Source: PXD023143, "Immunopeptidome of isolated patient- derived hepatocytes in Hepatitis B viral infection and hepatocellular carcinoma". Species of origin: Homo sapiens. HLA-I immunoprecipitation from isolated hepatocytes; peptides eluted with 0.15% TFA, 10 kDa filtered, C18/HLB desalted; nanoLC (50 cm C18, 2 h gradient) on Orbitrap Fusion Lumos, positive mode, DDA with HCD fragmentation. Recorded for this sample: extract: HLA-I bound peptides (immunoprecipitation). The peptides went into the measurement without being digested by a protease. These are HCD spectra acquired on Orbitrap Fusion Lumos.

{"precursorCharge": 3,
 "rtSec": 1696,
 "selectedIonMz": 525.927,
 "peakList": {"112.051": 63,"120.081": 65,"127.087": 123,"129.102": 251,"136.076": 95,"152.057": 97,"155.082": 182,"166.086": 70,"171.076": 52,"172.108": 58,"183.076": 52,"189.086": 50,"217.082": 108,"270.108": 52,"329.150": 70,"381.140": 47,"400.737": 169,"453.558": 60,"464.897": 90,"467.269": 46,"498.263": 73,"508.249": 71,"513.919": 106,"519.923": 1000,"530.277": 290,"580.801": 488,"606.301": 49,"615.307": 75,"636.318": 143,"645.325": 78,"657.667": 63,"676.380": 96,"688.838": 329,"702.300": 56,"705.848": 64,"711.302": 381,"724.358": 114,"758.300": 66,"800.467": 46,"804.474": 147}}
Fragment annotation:
mz,ion
120.08,F immonium
136.08,Y immonium
166.09,y1
172.11,a2
183.08,b2-NH3
189.09,internal SE-CO
217.08,internal SE
270.11,b3-NH3
329.15,y2
400.74,y6 2+
519.92,precursor-H2O 3+
530.28,y9 2+
580.80,y10 2+
615.31,b12-H2O 2+
636.32,y11-H2O 2+
645.33,y11 2+
688.84,y12 2+
705.85,b13 2+
724.36,y13 2+
758.30,b8-H2O
800.47,y6
Call: QASETGSDSKKKYF
Match probability: 99%
Alternatives: n/a
Mods: none; Theoretical neutral mass: 1574.7577 Da; Share of listed intensity explained: 63%; Cleavages seen: 8 of 13; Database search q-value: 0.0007; Source protein: Protocadherin-1 (PCDH1, Q08174); Neutral mass: 1574.759 Da; Order taken from the database: G6-D8, S9-K12